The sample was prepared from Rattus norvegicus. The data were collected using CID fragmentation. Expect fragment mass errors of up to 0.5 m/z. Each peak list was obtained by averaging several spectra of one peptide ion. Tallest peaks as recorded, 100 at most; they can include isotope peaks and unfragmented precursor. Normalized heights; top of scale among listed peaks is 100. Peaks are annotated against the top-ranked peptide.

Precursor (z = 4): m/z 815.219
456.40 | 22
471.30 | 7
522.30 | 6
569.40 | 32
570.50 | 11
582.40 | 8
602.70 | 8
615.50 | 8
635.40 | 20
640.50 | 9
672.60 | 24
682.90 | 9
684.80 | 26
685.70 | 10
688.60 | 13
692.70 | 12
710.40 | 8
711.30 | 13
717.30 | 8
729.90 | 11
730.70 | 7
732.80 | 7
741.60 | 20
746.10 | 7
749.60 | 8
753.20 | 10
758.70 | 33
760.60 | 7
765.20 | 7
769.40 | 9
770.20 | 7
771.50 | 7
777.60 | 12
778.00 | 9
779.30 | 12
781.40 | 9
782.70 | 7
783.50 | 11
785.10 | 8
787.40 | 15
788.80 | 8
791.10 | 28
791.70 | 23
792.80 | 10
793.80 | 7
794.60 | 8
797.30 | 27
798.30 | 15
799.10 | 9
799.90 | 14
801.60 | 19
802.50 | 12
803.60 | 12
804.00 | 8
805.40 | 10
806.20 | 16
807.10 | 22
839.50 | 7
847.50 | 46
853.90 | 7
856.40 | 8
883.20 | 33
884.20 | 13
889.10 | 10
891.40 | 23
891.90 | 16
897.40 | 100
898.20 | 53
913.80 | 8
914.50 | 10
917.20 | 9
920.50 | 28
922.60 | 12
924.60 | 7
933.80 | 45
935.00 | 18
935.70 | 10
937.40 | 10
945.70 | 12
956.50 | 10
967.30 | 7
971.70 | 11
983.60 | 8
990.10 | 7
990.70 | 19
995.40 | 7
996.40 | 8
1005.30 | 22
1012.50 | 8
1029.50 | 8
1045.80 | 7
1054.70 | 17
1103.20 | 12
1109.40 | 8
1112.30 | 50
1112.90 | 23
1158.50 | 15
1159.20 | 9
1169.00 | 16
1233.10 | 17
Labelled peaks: 471.30 y7++, 847.50 y14++, 883.20 y15++ +A, 933.80 y16++ +T, 990.10 y17++ +L, 1112.30 y19++ +DE, 1169.00 y20++ +I, 1233.10 y22++ +GA, 897.40 y24+++ +PQ, 456.40 b4, 569.40 b5 +I, 794.60 b7 +PQ, 922.60 b9 +GA, 640.50 b12++ +IDE, 839.50 b16++, 889.10 b17++ +V, 945.70 b18++ +L, 995.40 b19++ +V, 1159.20 b22++ +NTI, 760.60 y6-H2O, 1045.80 y18-H2O++, 1054.70 y8 or y18++, 570.50 b5 13C
Proposed peptides:
1. IKDVIPQGAIDELTALVLVNTIYFKGLWK | secure, 99%
PTMs: none
Theoretical neutral mass: 3256.8475 Da
Cleavages seen: 14 of 28
Residues whose order the peaks leave open: I1-V4, P6-Q7, G8-A9, D11-E12, N20-I22, Y23-K29